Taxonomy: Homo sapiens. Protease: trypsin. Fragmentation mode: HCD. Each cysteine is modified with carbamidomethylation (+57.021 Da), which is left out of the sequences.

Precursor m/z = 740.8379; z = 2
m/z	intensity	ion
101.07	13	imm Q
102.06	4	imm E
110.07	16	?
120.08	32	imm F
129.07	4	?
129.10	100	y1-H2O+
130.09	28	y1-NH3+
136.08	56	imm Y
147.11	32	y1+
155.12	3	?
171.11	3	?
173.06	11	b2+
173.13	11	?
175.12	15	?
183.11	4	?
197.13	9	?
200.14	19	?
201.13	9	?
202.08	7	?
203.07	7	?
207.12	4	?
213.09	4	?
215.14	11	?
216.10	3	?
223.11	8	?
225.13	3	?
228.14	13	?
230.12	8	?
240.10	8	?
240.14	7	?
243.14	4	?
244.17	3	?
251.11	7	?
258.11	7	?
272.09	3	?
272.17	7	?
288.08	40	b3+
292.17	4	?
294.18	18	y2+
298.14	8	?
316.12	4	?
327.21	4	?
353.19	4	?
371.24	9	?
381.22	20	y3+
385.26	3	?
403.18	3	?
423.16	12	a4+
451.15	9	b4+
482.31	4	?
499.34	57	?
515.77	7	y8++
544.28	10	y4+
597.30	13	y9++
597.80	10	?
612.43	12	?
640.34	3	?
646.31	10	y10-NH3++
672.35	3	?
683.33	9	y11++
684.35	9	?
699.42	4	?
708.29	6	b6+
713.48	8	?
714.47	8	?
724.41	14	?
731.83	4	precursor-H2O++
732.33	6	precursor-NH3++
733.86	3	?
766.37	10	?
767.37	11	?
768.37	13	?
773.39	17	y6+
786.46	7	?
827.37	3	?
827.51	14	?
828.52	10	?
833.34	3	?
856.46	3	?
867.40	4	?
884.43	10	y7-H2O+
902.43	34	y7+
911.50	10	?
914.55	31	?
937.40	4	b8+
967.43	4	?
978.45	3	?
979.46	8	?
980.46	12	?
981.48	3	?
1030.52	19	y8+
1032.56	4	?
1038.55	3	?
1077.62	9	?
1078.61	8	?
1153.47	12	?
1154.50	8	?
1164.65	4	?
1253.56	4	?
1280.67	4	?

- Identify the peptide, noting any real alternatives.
  1) N(deam)GDYKETQYSFK: high, 99%